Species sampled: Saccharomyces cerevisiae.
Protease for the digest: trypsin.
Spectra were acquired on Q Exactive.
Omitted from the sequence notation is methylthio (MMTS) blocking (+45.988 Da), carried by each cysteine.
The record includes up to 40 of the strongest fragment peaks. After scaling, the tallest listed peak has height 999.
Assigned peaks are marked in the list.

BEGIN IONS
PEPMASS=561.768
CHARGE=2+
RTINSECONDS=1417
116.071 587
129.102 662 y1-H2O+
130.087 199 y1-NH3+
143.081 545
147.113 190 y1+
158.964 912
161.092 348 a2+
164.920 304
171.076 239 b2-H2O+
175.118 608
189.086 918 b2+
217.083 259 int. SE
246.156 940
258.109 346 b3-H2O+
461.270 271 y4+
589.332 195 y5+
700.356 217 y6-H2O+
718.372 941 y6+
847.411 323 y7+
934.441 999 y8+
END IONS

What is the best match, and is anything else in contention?
STSEEQSNLK
Assignment confidence: confident, 99%

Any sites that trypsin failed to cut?
No missed cleavages.

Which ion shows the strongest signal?
That's y8+ at m/z 934.441, in other words the last 8 residues (SEEQSNLK), charge 1+.

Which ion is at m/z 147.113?
m/z 147.113, ion y1+, the last residue (K), charge 1+.